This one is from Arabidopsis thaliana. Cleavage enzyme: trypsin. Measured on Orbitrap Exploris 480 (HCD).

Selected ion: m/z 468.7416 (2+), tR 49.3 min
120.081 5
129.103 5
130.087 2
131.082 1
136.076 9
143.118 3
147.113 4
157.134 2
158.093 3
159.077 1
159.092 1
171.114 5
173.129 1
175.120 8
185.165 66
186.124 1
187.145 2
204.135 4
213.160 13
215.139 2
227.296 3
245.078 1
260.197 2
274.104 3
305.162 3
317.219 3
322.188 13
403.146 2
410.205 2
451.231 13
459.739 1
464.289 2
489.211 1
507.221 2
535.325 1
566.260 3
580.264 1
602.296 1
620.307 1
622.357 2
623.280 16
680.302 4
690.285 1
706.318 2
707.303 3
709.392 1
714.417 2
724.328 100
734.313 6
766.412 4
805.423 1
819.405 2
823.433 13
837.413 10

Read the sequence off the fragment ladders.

Charge 2+ and m/z 468.7416 put the neutral mass of the precursor at 935.469 Da.

y ladder from the C-terminus, baseline water + proton = 19.018:
y1 175.120: +156.102 = R
y2 322.188: +147.068 = F
y3 451.231: +129.043 = E
y4 566.260: +115.029 = D
y5 623.280: +57.020 = G
y6 724.328: +101.048 = T
y7 837.413: +113.085 = L/I
From the final y ion to the whole peptide (MH+): 99.06 = V

Result: VITGDEFR, 935.471 Da (calculated). Caveat: nothing in these steps tells L from I.

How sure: 0.99
Peak annotations:
120.081 → imm. F
131.082 → TG-CO internal
158.093 → y1-NH3
159.077 → TG internal
175.120 → y1
185.165 → a2
187.145 → IT-CO internal
213.160 → b2
215.139 → IT internal
245.078 → DE internal
274.104 → TGD internal
305.162 → y2-NH3
322.188 → y2
403.146 → TGDE internal
410.205 → y7-H2O++
451.231 → y3
459.739 → precursor-H2O++
566.260 → y4
623.280 → y5
706.318 → y6-H2O
707.303 → y6-NH3
724.328 → y6
819.405 → y7-H2O
837.413 → y7